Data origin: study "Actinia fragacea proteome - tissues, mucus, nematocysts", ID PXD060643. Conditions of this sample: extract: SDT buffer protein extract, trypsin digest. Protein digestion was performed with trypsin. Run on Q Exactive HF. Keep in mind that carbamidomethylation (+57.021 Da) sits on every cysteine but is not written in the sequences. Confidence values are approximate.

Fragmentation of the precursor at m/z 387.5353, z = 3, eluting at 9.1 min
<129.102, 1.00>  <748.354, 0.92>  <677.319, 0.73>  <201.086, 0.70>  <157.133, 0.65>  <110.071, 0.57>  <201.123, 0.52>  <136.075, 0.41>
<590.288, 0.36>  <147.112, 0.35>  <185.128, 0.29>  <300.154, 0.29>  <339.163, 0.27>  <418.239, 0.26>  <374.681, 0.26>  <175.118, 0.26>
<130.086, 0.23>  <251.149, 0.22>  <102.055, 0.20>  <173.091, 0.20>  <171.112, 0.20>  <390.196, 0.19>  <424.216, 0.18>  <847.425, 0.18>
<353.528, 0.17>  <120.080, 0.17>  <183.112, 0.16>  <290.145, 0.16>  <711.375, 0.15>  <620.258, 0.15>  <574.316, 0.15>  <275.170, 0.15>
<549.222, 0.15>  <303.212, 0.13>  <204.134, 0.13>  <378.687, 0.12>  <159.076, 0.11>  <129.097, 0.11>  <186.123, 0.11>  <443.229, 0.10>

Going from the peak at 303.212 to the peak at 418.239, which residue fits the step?
The residue mass of aspartate (D) is 115.027, which matches the gap of 115.027.

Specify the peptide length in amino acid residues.
The peptide has 11 residues.

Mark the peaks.
ion	m/z
Imm-E	102.06
y1-H2O	129.10
y1-NH3	130.09
y1	147.11
a2	157.13
internal AS	159.08
internal VA	171.11
internal AE-CO	173.09
b2	185.13
internal AE	201.09
internal AEV	300.15
y2	303.21
y6^2+	339.16
y7^2+	374.68
y3	418.24
y8^2+	424.22
y5	590.29
y6	677.32
y7	748.35
y8	847.43

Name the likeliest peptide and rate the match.
#1 LAEVASGDDRK (prob. 99%)

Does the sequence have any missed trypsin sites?
Missed after R10; count 1.